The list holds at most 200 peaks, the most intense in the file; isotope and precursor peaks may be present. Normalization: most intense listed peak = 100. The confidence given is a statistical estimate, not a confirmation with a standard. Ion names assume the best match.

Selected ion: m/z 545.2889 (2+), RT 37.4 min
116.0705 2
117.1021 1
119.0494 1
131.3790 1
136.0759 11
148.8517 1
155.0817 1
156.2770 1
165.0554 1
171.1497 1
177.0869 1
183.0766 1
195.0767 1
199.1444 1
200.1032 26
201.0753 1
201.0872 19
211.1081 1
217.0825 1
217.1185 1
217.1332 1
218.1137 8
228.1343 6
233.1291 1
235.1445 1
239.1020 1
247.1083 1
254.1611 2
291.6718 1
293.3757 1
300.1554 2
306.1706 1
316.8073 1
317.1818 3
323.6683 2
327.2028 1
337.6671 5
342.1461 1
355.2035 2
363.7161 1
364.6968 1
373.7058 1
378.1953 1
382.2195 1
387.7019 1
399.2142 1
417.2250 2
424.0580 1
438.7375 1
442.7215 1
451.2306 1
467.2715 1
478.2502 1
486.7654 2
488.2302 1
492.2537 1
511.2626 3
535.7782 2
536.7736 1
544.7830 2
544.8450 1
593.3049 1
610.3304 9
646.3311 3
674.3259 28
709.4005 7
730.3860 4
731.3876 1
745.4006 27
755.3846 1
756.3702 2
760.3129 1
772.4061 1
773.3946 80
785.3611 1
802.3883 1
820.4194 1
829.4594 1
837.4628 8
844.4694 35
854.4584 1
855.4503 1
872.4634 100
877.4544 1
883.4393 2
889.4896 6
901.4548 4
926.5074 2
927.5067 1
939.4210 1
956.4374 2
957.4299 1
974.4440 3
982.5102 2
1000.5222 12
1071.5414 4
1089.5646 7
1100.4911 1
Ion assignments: 218.11 (y2); 317.18 (y3); 829.46 (y7); 926.51 (y8); 417.23 (b3); 674.33 (b5); 337.67 (b5²⁺); 773.39 (b6); 872.46 (b7); 1000.52 (b8); 200.10 (y2-H2O); 201.09 (y2-NH3); 300.16 (y3-NH3); 399.21 (b3-H2O); 755.38 (b6-H2O); 756.37 (b6-NH3); 378.20 (b6-H2O²⁺); 854.46 (b7-H2O); 982.51 (b8-H2O); 492.25 (b8-NH3²⁺); 233.13 (a2); 646.33 (a5); 745.40 (a6); 844.47 (a7); 536.77 (parent-NH3²⁺); 1089.56 (parent); 171.15 (int. VV-CO); 199.14 (int. VV); 228.13 (int. VQ); 254.16 (int. PR); 327.20 (int. VVQ); 382.22 (int. PRQ); 511.26 (int. PRQE); 610.33 (int. PRQEV); 709.40 (int. PRQEVV); 136.08 (imm(Y)); 927.51 (y8 M+1)
Peptide call: YPRQEVVQA (confident)
Modified residues: none; Formula: C48H76N14O15; Cleavages seen: 7 of 8

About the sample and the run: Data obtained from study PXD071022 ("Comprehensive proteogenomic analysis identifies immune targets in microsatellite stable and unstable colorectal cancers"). The sample analysed here came from Homo sapiens. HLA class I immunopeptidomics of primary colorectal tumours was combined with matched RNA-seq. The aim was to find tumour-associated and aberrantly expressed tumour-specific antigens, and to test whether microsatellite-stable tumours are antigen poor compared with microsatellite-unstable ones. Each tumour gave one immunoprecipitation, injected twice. Experimental condition: material: primary tumor tissue (large intestine); clinical group: mucinous adenocarcinoma; extract: HLA class I peptides (W6/32 immunoprecipitation). The peptides were measured without protease digestion. Source instrument: Orbitrap Ascend.